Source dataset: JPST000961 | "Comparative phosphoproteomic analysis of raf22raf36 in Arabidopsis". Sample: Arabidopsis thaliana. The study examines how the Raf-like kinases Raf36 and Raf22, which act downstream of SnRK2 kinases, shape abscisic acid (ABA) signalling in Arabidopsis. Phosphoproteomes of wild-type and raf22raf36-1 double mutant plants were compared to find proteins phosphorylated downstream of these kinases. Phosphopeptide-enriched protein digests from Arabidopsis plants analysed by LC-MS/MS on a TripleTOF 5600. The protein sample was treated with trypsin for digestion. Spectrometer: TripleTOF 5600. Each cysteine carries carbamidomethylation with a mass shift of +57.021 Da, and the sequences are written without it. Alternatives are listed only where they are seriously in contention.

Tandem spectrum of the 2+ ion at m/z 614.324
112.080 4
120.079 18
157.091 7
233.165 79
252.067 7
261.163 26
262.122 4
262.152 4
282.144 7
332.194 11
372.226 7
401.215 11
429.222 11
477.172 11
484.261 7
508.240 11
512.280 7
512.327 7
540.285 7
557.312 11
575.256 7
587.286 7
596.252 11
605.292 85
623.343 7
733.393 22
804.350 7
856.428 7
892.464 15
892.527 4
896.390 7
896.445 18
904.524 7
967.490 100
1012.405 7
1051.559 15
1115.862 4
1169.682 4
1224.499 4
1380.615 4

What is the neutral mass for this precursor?
Computed: 1226.633 Da. Method: (m/z − 1.00728) × 2.

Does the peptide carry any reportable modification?
The answer is no.

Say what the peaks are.
y5+ at 508.24; y6+ +P at 605.29; y7+ +K at 733.39; y8+ +Y at 896.45; y9+ +A at 967.49; b2+ +FI at 261.16; b3+ +A at 332.19; b5+ +YK at 623.34; b9+ at 1051.56; y6-H2O+ at 587.29; a2+ at 233.17; int PPS at 282.14; immonium F at 120.08

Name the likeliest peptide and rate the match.
FIAYKPPSFTG
Confidence: confident, 99%
Next best: n/a

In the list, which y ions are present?
y5, y6, y7, y8 and y9.

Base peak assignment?
The peak at m/z 967.490 is the ion y9+, which here means the last 9 residues (AYKPPSFTG), charge 1+.

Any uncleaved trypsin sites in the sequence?
No missed sites.

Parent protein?
Ribulose bisphosphate carboxylase small subunit 1A, chloroplastic (RBCS-1A, P10795), residues 170 to 180.